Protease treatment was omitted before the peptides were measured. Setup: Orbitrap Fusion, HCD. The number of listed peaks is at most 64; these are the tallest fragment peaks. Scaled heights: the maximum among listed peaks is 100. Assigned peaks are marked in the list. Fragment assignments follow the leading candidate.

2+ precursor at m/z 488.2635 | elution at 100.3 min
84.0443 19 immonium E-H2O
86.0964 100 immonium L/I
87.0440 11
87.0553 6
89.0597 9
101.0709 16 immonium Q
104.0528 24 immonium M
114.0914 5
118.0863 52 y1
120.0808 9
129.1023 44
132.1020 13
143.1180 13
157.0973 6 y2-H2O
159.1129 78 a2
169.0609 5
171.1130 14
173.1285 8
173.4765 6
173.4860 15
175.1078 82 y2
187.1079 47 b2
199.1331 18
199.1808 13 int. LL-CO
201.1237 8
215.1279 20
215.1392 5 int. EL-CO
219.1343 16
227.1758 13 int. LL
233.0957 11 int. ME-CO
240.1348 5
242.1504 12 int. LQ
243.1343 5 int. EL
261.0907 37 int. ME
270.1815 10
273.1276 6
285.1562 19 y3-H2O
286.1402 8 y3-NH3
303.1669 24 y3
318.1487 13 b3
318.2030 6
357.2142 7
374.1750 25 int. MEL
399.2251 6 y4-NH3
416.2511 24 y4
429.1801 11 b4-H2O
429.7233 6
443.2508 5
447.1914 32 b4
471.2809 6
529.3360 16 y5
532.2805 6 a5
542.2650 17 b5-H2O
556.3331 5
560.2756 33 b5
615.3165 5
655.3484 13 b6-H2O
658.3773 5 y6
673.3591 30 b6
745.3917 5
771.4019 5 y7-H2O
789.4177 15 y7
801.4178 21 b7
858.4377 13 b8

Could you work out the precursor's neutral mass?
It comes to 974.512 Da, via (m/z − 1.00728) × 2.

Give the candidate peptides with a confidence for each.
SVMELLQGV (0.99)